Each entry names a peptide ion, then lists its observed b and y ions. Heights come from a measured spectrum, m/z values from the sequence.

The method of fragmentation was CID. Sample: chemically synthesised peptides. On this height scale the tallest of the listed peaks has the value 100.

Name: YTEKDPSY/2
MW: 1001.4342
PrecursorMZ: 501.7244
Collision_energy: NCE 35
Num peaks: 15
182.081 21 y1
265.118 41 b2
269.113 4 y2
366.166 12 y3
394.161 3 b3
411.187 11 b7^2
420.193 5 y7^2
481.193 4 y4
522.256 2 b4
609.288 15 y5
637.283 12 b5
734.336 3 b6
738.330 100 y6
821.368 45 b7
839.378 14 y7

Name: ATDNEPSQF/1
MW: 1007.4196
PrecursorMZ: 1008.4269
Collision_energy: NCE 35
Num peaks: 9
381.177 1 y3
478.230 100 y4
531.205 7 b5
607.272 4 y5
628.257 2 b6
715.289 6 b7
721.315 3 y6
836.342 5 y7
843.348 39 b8

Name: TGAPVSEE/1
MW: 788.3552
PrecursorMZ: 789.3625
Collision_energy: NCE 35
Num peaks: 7
327.166 1 b4
364.135 5 y3
426.235 15 b5
513.267 9 b6
560.256 100 y5
631.293 13 y6
642.309 25 b7

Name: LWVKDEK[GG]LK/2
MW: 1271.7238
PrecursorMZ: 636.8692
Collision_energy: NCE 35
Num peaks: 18
260.197 4 y2
300.171 76 b2
399.239 13 b3
437.753 11 y6^2
487.287 71 y7^2
502.335 18 y3
527.334 2 b4
563.816 3 b8^2
580.327 68 y8^2
631.377 8 y4
642.361 4 b5
746.404 86 y5
771.404 9 b6
874.499 94 y6
973.568 100 y7
1013.541 10 b7
1126.625 22 b8
1159.647 2 y8